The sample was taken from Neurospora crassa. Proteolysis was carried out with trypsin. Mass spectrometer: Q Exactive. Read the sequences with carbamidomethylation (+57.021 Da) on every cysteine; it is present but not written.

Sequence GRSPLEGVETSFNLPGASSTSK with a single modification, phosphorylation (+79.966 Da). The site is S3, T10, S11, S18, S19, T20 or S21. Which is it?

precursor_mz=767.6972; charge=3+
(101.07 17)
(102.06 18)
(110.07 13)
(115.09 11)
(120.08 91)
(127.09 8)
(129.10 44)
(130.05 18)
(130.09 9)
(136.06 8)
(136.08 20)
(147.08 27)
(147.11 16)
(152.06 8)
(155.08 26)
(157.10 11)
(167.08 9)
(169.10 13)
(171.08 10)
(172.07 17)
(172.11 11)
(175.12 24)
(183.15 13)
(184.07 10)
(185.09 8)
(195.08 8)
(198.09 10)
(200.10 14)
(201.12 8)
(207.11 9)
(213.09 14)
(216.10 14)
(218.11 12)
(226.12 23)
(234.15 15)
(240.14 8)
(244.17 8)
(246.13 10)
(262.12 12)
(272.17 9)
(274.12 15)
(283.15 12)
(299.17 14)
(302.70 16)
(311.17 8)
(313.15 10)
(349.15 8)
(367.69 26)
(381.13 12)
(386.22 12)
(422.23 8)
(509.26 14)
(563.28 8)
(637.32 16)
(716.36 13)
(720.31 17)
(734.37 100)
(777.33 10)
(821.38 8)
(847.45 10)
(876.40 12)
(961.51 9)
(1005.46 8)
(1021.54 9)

There is a fit between b3 at 381.13, b6 at 720.31 and b8 at 876.40 and S3, and none between b3 at 381.13, b6 at 720.31 and b8 at 876.40 and T10. What is seen for b3 at 381.13, b6 at 720.31 and b8 at 876.40 fits S3 and does not fit S11. Supporting ion data: y8++ at 367.69, b6 at 720.31 and y8 at 734.37. Fit: S3, not S18. The peptide is GRS(+79.97)PLEGVETSFNLPGASSTSK; the site is S3.

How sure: 0.99
Assigned peaks:
  147.11 y1
  234.15 y2
  422.23 y4
  509.26 y5
  637.32 y7
  734.37 y8
  367.69 y8++
  847.45 y9
  961.51 y10
  381.13 b3
  720.31 b6
  777.33 b7
  876.40 b8
  129.10 y1-H2O
  130.09 y1-NH3
  246.13 y5-H2O++
  716.36 y8-H2O
  127.09 int(PG-CO)
  155.08 int(PG)
  157.10 int(GV)
  198.09 int(GAS-H2O)
  216.10 int(GAS)
  226.12 int(PGA)
  262.12 int(FN)
  313.15 int(PGAS)
  349.15 int(SFN)
  102.06 immonium E
  120.08 immonium F